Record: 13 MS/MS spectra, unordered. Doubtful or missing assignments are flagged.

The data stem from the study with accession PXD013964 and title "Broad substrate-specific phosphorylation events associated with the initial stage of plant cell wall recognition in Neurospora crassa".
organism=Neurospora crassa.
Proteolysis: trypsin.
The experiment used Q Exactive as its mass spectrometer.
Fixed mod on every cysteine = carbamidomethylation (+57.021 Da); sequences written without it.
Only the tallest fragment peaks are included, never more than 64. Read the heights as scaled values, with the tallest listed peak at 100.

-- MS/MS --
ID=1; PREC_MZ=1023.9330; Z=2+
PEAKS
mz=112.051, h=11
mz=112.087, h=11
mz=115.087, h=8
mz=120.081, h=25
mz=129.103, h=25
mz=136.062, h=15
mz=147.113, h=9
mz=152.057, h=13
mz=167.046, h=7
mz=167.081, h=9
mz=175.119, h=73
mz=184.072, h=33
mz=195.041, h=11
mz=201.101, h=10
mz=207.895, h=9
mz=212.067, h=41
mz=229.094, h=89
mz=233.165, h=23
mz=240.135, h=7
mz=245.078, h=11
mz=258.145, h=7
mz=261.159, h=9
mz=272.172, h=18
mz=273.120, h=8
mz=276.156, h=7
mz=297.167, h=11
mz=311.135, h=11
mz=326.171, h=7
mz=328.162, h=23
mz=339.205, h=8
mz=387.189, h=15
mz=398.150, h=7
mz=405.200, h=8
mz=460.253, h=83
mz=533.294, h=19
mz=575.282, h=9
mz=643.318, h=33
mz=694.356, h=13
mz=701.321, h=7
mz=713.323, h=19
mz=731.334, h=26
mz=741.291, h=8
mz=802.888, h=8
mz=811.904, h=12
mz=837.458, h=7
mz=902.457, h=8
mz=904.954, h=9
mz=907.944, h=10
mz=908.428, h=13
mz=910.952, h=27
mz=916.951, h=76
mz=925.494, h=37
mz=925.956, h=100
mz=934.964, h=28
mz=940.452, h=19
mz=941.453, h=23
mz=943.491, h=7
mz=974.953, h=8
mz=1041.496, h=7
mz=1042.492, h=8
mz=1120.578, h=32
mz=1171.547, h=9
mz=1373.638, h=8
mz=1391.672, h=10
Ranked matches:
- [Acetyl]-SVPLQNRVS[Phospho]DSS[Phospho]DGIDR: 0.60
- [Acetyl]-SVPLQNRVS[Phospho]DS[Phospho]SDGIDR: 0.30
Fragment annotation (top candidate):
y4: 460.253
y1: 175.119
b10-H3PO4: 1120.578
y7-H3PO4: 731.334
R-NH3 immonium: 112.087
y5: 575.282
int. PLQ: 339.205
y2-NH3: 273.120
b7: 837.458
b3: 326.171

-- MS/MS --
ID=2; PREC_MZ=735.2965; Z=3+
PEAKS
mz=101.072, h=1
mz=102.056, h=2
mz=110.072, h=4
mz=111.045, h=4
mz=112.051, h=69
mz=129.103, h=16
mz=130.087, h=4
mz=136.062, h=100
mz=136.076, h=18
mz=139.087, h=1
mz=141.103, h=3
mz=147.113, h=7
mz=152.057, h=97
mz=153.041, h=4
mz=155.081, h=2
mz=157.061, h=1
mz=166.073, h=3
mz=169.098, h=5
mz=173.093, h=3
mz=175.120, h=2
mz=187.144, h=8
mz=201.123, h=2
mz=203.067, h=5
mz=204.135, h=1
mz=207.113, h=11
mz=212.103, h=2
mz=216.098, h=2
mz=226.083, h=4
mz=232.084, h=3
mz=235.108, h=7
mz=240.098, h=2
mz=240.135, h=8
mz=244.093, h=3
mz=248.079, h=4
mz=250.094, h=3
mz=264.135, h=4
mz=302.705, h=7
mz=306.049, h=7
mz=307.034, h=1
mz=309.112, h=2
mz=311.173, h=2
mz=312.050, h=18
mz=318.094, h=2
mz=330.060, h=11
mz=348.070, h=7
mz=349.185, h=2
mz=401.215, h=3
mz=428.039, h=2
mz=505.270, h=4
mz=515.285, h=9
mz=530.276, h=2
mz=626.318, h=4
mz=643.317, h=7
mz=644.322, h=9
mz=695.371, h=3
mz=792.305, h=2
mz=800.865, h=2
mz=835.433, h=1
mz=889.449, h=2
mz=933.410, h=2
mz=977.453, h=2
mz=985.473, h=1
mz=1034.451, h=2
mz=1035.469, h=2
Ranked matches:
- SDDSTTNAPAAAAAS[Phospho]PT[Phospho]PAAEK: 0.90
Modifications: phosphorylation on S15 and phosphorylation on T17; Calculated monoisotopic mass: 2202.8719 Da
Fragment annotation:
y1-H2O: 129.103
y5: 515.285
y1: 147.113
b2: 203.067
y1-NH3: 130.087
y7-H3PO4: 695.371
b3: 318.094
y9-H3PO4: 933.410
E immonium: 102.056
b8: 792.305

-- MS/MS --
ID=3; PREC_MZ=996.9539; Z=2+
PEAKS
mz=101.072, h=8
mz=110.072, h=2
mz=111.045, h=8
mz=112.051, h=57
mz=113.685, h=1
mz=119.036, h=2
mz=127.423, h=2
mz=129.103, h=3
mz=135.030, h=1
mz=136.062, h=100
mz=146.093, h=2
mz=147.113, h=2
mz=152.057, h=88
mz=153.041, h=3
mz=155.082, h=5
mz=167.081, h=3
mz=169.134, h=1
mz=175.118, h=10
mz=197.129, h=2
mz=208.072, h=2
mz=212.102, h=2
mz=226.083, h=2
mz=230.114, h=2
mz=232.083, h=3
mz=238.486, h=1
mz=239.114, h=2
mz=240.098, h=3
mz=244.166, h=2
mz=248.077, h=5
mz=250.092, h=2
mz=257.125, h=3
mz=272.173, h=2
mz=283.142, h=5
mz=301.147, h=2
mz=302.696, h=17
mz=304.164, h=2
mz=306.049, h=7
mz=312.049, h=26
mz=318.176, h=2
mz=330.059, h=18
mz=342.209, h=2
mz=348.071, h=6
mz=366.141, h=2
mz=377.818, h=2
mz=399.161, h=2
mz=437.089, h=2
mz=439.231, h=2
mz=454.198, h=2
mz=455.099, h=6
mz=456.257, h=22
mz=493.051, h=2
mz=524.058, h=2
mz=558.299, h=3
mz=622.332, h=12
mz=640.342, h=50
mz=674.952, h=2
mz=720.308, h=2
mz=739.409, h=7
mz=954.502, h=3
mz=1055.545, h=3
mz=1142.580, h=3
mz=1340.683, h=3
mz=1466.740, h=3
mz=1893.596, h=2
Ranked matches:
- ATQQGS[Phospho]PTSTSGAVPSPPSR: 0.98
Modifications: phosphorylation on S6; Calculated monoisotopic mass: 1991.8950 Da
Fragment annotation:
y6: 640.342
y4: 456.257
y6-H2O: 622.332
y1: 175.118
Q immonium: 101.072
y7: 739.409
b2-H2O: 155.082
b3-H2O: 283.142
y10: 954.502
y14: 1340.683
y16-H3PO4: 1466.740
y11: 1055.545
y12: 1142.580
y4-NH3: 439.231
b3: 301.147

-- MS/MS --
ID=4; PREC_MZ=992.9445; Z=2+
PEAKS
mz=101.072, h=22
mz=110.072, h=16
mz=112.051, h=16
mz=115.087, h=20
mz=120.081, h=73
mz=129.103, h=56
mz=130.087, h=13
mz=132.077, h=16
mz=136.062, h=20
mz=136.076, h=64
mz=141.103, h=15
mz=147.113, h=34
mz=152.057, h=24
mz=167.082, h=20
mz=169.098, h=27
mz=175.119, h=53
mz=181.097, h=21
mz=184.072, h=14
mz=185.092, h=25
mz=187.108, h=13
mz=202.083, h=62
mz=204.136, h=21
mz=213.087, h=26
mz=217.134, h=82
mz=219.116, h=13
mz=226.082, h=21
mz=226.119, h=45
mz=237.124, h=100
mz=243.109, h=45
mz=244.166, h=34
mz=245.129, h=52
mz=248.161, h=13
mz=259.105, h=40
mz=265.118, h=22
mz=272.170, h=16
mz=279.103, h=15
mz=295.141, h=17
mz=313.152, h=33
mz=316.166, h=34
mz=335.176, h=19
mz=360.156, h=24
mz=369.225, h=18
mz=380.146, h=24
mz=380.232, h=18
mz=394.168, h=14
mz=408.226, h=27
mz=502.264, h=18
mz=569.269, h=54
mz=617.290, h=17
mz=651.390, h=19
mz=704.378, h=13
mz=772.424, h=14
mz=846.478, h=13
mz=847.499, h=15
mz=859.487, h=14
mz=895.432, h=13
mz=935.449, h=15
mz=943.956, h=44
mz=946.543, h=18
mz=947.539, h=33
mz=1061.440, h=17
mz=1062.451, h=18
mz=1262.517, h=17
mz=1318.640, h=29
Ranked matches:
- NSGYPQS[Phospho]PQSPVQSLMGK: 0.65
- NSGYPQSPQS[Phospho]PVQSLMGK: 0.20
Fragment annotation (top candidate):
Y immonium: 136.076
b2: 202.083
y1-H2O: 129.103
p-H3PO4^2+: 943.956
b3: 259.105
y1: 147.113
Q immonium: 101.072
y2: 204.136
y3: 335.176
b2-H2O: 184.072
y2-NH3: 187.108
y1-NH3: 130.087

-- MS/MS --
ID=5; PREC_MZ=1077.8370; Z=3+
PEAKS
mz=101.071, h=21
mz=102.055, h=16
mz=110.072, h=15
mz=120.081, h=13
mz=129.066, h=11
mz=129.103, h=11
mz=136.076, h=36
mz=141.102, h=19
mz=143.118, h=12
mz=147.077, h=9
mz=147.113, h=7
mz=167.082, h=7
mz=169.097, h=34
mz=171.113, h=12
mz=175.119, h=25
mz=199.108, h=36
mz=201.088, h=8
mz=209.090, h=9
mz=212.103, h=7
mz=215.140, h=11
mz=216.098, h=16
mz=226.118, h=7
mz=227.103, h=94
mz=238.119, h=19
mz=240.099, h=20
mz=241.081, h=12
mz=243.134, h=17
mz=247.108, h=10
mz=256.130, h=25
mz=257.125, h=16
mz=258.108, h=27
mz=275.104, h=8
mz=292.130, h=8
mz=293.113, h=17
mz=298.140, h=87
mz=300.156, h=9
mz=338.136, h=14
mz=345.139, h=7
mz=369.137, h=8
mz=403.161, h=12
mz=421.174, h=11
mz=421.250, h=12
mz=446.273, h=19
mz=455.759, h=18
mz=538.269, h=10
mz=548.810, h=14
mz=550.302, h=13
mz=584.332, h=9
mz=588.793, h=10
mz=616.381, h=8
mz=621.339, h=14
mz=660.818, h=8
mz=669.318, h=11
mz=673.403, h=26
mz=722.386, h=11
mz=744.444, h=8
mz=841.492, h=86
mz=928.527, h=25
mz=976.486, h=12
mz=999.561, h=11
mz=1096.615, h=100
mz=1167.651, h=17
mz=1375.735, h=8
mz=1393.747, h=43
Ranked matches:
- GLELHATGGS[Phospho]ASQEQYEPEAPASPAGGISALR: 0.55
- GLELHATGGSAS[Phospho]QEQYEPEAPASPAGGISALR: 0.40
Fragment annotation (top candidate):
y12: 1096.615
int. EP: 227.103
int. PEA: 298.140
y9: 841.492
y15: 1393.747
Y immonium: 136.076
int. EP-CO: 199.108
int. AP: 169.097
int. QE: 258.108
y7: 673.403
int. PAS: 256.130
y10: 928.527
y1: 175.119
Q immonium: 101.071
int. QE-H2O: 240.099
y4: 446.273
int. AP-CO: 141.102
int. PAS-H2O: 238.119
y10-H2O^2+: 455.759
y13: 1167.651
int. YE: 293.113
int. LE: 243.134
E immonium: 102.055
int. SQ: 216.098
H immonium: 110.072
y12^2+: 548.810
b6: 621.339
b5: 550.302
y9^2+: 421.250
b2: 171.113
int. EQY-H2O: 403.161
a2: 143.118
b11-H3PO4: 976.486
b7: 722.386
int. EQY: 421.174
int. LE-CO: 215.140
y11: 999.561
int. AG: 129.066
y13^2+: 584.332
b3: 300.156
y15-H2O: 1375.735
int. QY: 292.130
y8: 744.444
y6: 616.381
b14-H3PO4^2+: 660.818
int. YE-H2O: 275.104
int. EA: 201.088
int. PAG: 226.118
int. SQE: 345.139

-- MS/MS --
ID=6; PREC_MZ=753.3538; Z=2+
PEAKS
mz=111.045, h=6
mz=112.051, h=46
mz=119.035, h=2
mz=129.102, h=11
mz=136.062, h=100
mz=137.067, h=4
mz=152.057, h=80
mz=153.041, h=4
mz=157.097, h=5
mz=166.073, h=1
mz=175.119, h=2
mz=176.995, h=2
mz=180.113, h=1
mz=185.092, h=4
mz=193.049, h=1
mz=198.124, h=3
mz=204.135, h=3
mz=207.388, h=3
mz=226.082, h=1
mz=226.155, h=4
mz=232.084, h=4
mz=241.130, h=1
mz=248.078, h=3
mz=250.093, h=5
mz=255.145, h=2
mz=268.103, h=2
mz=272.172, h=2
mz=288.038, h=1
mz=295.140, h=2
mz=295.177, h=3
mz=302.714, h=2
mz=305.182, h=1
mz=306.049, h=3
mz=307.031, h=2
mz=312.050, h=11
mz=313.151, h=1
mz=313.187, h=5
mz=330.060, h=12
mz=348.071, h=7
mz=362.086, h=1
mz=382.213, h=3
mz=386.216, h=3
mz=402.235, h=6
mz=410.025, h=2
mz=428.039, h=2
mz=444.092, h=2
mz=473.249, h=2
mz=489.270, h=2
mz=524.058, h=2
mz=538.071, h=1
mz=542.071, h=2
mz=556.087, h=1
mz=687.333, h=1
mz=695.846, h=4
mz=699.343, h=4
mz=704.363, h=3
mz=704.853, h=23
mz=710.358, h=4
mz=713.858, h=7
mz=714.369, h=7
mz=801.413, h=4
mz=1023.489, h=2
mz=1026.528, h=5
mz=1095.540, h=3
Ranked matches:
- SPKS[Phospho]PQSPQSPTGK: 0.90
Modifications: phosphorylation on S4; Calculated monoisotopic mass: 1504.6923 Da
Fragment annotation:
y1-H2O: 129.102
y7: 714.369
y4: 402.235
b3: 313.187
y10: 1026.528
a2: 157.097
b2: 185.092
y8: 801.413
b4-H3PO4: 382.213
y11-H3PO4: 1095.540
b3-H2O: 295.177
p-H3PO4^2+: 704.363
y2: 204.135
y5: 489.270
y3: 305.182

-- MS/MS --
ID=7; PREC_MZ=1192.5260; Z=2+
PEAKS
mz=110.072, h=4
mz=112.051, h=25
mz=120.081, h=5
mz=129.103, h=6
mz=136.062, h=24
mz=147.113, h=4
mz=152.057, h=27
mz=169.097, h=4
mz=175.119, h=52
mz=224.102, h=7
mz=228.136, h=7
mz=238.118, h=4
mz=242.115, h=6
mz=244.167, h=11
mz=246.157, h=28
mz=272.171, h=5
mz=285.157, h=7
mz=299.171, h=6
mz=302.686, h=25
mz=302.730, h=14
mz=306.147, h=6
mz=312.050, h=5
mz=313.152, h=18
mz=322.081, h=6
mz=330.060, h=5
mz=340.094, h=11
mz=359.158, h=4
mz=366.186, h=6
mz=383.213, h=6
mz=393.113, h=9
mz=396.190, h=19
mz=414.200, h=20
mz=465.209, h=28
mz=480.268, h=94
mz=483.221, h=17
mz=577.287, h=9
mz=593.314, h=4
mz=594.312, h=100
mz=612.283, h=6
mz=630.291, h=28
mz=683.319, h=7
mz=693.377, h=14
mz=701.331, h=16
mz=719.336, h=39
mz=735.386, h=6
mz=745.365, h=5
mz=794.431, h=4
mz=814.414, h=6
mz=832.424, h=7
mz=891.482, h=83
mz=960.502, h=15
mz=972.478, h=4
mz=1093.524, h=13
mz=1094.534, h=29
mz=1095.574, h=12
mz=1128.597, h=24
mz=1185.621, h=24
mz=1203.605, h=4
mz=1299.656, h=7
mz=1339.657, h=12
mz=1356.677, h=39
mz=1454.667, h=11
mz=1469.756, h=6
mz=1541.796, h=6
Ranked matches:
- S[Phospho]ATATSFAIGNGPAS[Phospho]PTVNPHAR: 0.75
- SAT[Phospho]ATSFAIGNGPAS[Phospho]PTVNPHAR: 0.20
Fragment annotation (top candidate):
y5: 594.312
y4: 480.268
y8: 891.482
y1: 175.119
y14-H3PO4: 1356.677
b8-H3PO4: 719.336
y2: 246.157
y11-H3PO4: 1128.597
y12-H3PO4: 1185.621
b5-H3PO4: 414.200
b4-H3PO4: 313.152
y9-H3PO4: 960.502
y6: 693.377
y14: 1454.667
b3: 340.094
y5-NH3: 577.287
b4-H2O: 393.113
int. IGN: 285.157
b9-H3PO4: 832.424
y13-H3PO4: 1299.656
y15-H3PO4: 1469.756
int. SFA: 306.147
b3-H3PO4: 242.115
y3: 383.213
b3-H2O: 322.081
y3-NH3: 366.186
y15-H3PO4^2+: 735.386
F immonium: 120.081
y7: 794.431
y12-H3PO4^2+: 593.314
H immonium: 110.072
int. PA: 169.097

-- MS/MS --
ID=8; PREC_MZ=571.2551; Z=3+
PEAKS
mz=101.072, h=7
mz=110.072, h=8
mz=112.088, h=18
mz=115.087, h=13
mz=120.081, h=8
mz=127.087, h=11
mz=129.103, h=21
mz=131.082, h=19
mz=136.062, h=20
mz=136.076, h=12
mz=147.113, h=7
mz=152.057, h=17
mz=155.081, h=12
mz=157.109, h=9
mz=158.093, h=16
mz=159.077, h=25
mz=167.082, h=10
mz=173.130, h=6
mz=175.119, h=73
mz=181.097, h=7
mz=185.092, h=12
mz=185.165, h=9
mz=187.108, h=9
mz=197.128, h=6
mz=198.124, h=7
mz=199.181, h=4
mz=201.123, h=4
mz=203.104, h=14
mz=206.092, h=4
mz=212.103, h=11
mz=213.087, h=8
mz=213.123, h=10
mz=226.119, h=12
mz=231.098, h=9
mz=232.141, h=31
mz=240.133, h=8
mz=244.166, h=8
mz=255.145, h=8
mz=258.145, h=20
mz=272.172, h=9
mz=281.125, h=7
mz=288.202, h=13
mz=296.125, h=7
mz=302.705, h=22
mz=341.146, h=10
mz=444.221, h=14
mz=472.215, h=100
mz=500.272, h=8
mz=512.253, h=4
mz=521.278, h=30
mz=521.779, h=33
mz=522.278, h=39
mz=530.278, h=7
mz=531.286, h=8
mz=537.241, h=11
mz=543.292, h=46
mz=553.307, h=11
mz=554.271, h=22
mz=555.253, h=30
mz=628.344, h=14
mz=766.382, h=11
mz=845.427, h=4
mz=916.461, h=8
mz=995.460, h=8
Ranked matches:
- SAVITEGDGSS[Phospho]PNELR: 0.70
- SAVITEGDGS[Phospho]SPNELR: 0.15
- SAVIT[Phospho]EGDGSSPNELR: 0.05
Fragment annotation (top candidate):
y1: 175.119
b2: 159.077
b3: 258.145
a2: 131.082
R-NH3 immonium: 112.088
y1-NH3: 158.093
y5: 628.344
y2: 288.202
y1-H2O: 157.109
b3-H2O: 240.133
y4: 531.286

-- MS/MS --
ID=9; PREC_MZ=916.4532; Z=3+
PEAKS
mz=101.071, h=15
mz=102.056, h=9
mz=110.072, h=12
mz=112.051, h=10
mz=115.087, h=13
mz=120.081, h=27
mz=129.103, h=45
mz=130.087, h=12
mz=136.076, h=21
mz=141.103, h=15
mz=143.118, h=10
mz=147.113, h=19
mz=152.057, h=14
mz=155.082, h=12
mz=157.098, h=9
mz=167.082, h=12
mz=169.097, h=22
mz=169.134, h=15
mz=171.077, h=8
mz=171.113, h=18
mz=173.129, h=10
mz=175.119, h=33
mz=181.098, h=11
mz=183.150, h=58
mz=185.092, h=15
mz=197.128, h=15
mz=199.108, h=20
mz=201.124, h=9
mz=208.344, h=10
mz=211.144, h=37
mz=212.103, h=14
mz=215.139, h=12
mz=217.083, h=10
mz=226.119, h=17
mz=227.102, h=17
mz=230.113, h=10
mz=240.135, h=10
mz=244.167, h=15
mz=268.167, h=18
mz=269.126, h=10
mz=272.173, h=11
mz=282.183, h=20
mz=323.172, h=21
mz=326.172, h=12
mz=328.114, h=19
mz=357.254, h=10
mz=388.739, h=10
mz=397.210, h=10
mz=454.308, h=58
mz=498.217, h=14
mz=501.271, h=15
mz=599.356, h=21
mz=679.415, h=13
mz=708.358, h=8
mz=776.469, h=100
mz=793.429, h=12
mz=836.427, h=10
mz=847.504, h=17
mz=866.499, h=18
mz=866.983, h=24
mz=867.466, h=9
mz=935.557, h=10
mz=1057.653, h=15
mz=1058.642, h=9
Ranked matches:
- DDPLGPLGASTPTATDT[Phospho]PLAPPQPPLK: 0.40
- DDPLGPLGAST[Phospho]PTATDTPLAPPQPPLK: 0.25
- DDPLGPLGAS[Phospho]TPTATDTPLAPPQPPLK: 0.10
- DDPLGPLGASTPTAT[Phospho]DTPLAPPQPPLK: 0.10
Fragment annotation (top candidate):
y7: 776.469
y4: 454.308
y1-H2O: 129.103
int. PPQ: 323.172
int. PLA: 282.183
b3: 328.114
y1: 147.113
int. PLG: 268.167
y8: 847.504
y10: 1057.653
Q immonium: 101.071
b5: 498.217
y6: 679.415
int. DPL: 326.172
y1-NH3: 130.087
y7^2+: 388.739
y3: 357.254
b9: 836.427
b7: 708.358

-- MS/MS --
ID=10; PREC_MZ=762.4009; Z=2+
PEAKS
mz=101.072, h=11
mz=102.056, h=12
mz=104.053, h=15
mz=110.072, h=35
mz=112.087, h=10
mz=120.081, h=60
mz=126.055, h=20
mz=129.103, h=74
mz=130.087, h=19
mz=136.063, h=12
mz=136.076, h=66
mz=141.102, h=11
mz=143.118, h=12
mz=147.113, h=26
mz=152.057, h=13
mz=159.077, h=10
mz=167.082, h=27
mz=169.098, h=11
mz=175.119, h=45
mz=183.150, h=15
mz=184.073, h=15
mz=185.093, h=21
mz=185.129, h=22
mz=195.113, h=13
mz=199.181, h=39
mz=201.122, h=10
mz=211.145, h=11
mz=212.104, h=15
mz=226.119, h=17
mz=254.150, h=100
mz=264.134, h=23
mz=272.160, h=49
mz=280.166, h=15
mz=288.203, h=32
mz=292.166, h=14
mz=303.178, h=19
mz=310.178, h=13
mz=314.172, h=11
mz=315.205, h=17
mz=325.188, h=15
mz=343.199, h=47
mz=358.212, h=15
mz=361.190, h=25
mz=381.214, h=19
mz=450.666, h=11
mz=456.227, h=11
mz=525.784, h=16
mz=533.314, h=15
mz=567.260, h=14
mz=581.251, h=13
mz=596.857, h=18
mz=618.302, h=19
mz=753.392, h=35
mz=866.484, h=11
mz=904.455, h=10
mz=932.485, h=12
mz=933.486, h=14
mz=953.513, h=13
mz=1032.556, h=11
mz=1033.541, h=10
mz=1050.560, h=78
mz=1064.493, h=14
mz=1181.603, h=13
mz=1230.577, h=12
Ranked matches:
- GTLAMPSIGYGSNKK: 0.99
Modifications: none; Calculated monoisotopic mass: 1522.7814 Da
Fragment annotation:
b3-H2O: 254.150
y10: 1050.560
y1-H2O: 129.103
Y immonium: 136.076
b3: 272.160
b4: 343.199
y7: 753.392
int. PS-H2O: 167.082
y1: 147.113
int. LA: 185.129
int. PS: 185.093
y1-NH3: 130.087
a4: 315.205
y10^2+: 525.784
b4-H2O: 325.188
M immonium: 104.053
y9: 953.513
y11: 1181.603
y10-H2O: 1032.556
b5-H2O: 456.227
y8: 866.484
int. SI: 201.122
y10-NH3: 1033.541
b2: 159.077

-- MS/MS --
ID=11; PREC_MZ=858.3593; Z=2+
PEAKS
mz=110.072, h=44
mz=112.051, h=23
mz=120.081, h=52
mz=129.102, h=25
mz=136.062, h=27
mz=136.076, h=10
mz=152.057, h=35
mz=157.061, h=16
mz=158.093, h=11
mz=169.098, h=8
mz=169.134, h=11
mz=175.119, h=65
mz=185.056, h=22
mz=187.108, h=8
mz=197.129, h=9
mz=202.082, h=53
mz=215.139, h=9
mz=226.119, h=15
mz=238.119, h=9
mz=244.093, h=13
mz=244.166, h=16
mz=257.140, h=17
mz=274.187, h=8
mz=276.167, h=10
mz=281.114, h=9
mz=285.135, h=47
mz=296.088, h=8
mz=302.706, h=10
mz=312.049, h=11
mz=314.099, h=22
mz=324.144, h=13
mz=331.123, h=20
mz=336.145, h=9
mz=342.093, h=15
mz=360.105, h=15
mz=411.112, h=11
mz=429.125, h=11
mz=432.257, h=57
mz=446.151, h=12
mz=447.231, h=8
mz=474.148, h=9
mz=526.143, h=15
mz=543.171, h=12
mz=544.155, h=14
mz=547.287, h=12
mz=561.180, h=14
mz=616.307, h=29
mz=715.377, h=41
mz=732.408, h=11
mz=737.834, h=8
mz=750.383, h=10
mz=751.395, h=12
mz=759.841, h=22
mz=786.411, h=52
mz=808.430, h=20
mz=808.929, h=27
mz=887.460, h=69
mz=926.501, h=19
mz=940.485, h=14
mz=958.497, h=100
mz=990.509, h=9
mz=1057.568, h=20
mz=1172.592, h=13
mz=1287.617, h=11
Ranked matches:
- SNEDDVATAVS[Phospho]DSAVR: 0.99
Modifications: phosphorylation on S11; Calculated monoisotopic mass: 1714.7047 Da
Fragment annotation:
y10-H3PO4: 958.497
y9-H3PO4: 887.460
y1: 175.119
y4: 432.257
b2: 202.082
y8-H3PO4: 786.411
y7-H3PO4: 715.377
y6-H3PO4: 616.307
b2-NH3: 185.056
b3-NH3: 314.099
y11-H3PO4: 1057.568
b3: 331.123
int. EDD-H2O: 342.093
int. EDD: 360.105
b5: 561.180
b5-NH3: 544.155
y12-H3PO4: 1172.592
int. NE: 244.093
b5-H2O: 543.171
y5: 547.287
b4: 446.151
b4-NH3: 429.125
y13-H3PO4: 1287.617
y1-NH3: 158.093
int. NEDD: 474.148
y2: 274.187

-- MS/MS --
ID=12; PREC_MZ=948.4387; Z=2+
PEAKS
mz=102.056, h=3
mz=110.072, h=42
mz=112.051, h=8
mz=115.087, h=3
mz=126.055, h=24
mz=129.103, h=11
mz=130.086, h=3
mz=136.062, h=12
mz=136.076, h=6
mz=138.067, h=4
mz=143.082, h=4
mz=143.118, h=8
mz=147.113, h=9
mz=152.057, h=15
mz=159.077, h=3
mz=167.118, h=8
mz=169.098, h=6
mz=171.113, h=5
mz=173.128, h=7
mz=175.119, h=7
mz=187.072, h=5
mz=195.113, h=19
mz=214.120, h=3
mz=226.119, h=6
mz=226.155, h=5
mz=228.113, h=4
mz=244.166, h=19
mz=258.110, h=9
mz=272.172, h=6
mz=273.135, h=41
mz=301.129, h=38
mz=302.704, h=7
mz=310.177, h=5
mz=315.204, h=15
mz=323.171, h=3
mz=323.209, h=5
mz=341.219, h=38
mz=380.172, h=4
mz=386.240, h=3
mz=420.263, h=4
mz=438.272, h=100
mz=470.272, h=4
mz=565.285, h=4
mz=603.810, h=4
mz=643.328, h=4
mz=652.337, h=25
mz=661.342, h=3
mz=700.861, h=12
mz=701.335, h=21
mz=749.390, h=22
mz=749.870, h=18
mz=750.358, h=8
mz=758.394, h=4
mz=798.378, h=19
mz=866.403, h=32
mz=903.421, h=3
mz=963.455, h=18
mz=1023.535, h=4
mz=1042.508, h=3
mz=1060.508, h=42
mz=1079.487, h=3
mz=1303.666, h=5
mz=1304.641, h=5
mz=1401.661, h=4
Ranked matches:
- HYPPPPQSAGSSAT[Phospho]PPPK: 0.60
- HYPPPPQS[Phospho]AGSSATPPPK: 0.20
- HYPPPPQSAGSS[Phospho]ATPPPK: 0.10
- HYPPPPQSAGS[Phospho]SATPPPK: 0.05
Fragment annotation (top candidate):
y4: 438.272
H immonium: 110.072
a2: 273.135
b2: 301.129
y3: 341.219
y14-H3PO4^2+: 652.337
y16-H3PO4^2+: 749.390
y2: 244.166
int. PP: 195.113
y16^2+: 798.378
y15-H3PO4^2+: 700.861
y1-H2O: 129.103
y1: 147.113
int. PP-CO: 167.118
int. PQ: 226.119
Y immonium: 136.076
y14-H3PO4: 1303.666
y3-H2O: 323.209
y2-H2O: 226.155
y4-H2O: 420.263
b3-H2O: 380.172
y13-H3PO4^2+: 603.810
int. PPQ: 323.171
int. SA: 159.077
y1-NH3: 130.086
y11: 1079.487

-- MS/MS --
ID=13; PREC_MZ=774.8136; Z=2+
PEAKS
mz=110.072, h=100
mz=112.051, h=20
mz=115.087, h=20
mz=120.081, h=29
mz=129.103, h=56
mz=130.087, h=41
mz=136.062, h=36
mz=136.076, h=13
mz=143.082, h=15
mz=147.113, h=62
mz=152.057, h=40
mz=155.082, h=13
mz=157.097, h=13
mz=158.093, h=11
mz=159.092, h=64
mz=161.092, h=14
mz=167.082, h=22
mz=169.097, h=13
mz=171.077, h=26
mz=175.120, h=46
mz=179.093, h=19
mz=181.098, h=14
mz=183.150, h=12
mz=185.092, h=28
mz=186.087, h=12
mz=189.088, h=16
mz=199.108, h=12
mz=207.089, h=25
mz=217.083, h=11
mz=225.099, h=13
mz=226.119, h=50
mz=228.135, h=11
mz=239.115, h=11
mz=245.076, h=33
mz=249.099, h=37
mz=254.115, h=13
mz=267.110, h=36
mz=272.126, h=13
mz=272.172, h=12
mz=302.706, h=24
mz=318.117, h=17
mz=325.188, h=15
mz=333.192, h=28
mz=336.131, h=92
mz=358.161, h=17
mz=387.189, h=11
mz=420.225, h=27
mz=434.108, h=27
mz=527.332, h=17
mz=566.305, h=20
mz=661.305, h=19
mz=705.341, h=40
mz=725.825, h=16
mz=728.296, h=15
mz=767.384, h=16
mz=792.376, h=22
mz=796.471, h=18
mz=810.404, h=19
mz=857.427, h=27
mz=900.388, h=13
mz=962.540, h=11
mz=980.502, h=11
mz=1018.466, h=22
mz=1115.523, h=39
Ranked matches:
- [Acetyl]-SHS[Phospho]PPESPGMSWK: 0.99
Modifications: acetylation on the N-terminus and phosphorylation on S3; Calculated monoisotopic mass: 1547.6116 Da
Fragment annotation:
H immonium: 110.072
b3-H3PO4: 336.131
W immonium: 159.092
y1: 147.113
y1-H2O: 129.103
y1-NH3: 130.087
y6: 705.341
y10: 1115.523
b2-H2O: 249.099
b2: 267.110
y2: 333.192
int. SP: 185.092
b3: 434.108
y3: 420.225
y7: 792.376
y9: 1018.466
int. SP-H2O: 167.082
y12-H3PO4^2+: 661.305
p-H3PO4^2+: 725.825
int. ES-CO: 189.088
int. SP-CO: 157.097
int. PG: 155.082
b9-H3PO4: 900.388
a2: 239.115
int. ES: 217.083